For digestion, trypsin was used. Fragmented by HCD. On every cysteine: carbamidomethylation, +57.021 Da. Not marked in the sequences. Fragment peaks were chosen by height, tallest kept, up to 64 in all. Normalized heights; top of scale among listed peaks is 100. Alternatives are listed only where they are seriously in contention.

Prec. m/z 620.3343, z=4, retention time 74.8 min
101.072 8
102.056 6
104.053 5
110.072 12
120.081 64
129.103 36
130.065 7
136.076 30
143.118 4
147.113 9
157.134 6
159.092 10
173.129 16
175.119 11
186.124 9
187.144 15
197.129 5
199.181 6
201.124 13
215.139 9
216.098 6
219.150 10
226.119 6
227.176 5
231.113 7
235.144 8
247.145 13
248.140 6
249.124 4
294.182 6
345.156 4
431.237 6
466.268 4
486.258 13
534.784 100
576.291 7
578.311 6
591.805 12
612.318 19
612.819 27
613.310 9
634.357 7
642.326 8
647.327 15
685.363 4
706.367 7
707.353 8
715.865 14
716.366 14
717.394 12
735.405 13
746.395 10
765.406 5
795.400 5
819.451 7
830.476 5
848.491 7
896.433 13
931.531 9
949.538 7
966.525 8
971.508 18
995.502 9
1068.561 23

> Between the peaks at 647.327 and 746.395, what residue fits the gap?
The gap amounts to 99.068; the matching residue is valine (V) at residue mass 99.068.

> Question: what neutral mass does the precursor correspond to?
Neutral mass: 2477.308 Da; formula: (m/z − 1.00728) × 4.

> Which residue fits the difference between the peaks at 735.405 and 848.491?
The difference is 113.086, which corresponds to leucine or isoleucine (L/I), residue mass 113.084.

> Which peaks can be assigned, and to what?
y1 +R 175.119
y4 +TYH 576.291
y5 +A 647.327
y6 +V 746.395
y8 +PQ 971.508
y8^2+ 486.258
y9 +P 1068.561
y9^2+ 534.784
y10^2+ +N 591.805
y11^2+ +T 642.326
y12^2+ +F 715.865
b2 +GK 186.124
b6 634.357
b7 +T 735.405
b8 +I 848.491
b9 +T 949.538
y12-NH3^2+ 707.353
b7-H2O 717.394
b8-H2O 830.476
b9-H2O 931.531
b9-H2O^2+ 466.268
int. TV-CO 173.129
int. TL-CO 187.144
int. TL-H2O 197.129
int. TV 201.124
int. TL 215.139
int. TN 216.098
int. VF-CO 219.150
int. PQ 226.119
int. FT-H2O 231.113
int. VF 247.145
int. FT 249.124
imm(Q) 101.072
imm(H) 110.072
imm(F) 120.081
imm(Y) 136.076
y12^2+ iso1 716.366

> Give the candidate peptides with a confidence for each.
GKSFTLTITVFTNPPQVATYHR (secure, 99%)

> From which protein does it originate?
Runt-related transcription factor 1 (RUNX1, Q01196), residues 143 to 164; number of other genes with the same peptide: 1.

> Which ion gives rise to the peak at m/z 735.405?
Ion b7 is the peak at m/z 735.405: the first 7 residues (GKSFTLT), charge 1+.

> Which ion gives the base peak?
For m/z 534.784, the assignment is y9^2+: the last 9 residues (PPQVATYHR), charge 2+.

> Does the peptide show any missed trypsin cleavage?
1 left uncut: after K2.